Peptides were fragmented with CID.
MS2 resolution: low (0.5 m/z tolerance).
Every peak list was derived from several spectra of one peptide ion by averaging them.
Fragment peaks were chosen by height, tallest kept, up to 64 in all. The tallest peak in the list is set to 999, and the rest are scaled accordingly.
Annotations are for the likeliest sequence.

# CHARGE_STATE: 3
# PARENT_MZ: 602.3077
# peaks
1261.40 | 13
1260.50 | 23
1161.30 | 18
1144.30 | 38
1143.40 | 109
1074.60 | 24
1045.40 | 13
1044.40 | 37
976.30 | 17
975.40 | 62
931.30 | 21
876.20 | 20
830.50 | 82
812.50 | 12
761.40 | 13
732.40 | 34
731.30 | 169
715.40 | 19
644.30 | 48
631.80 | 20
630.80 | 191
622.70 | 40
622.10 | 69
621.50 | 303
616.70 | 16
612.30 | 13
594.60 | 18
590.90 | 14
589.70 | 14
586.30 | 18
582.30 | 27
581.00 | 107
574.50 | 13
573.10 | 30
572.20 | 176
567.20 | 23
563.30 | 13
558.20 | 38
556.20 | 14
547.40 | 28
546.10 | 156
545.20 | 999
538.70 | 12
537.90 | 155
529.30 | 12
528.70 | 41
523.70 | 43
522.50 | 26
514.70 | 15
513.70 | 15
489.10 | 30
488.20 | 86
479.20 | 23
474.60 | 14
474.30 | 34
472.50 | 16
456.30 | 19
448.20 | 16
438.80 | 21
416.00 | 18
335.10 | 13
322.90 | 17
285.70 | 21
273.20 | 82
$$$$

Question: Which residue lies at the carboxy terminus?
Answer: R, that is, arginine.

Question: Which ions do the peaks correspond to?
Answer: 545.20 -> y4+ | 273.20 -> y4++ | 644.30 -> y5+ +V | 731.30 -> y6+ +S | 830.50 -> y7+ +V | 1044.40 -> y9+ +DV | 438.80 -> b7++ | 975.40 -> b8+ +V | 488.20 -> b8++ | 1074.60 -> b9+ +V | 537.90 -> b9++ | 581.00 -> b10++ +S | 1260.50 -> b11+ +V | 630.80 -> b11++ | 479.20 -> b8-H2O++ | 528.70 -> b9-H2O++ | 1143.40 -> b10-H2O+ | 572.20 -> b10-H2O++ | 546.10 -> y4+ isotope | 732.40 -> y6+ isotope | 976.30 -> b8+ isotope | 1045.40 -> y9+ isotope | 1144.30 -> b10-H2O+ isotope | 1261.40 -> b11+ isotope

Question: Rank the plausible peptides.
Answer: TVLHYM(+15.99)DVVSVPLC(+57.02)R
Confidence: 0.99

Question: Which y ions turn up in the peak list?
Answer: y4, y5, y6, y7 and y9.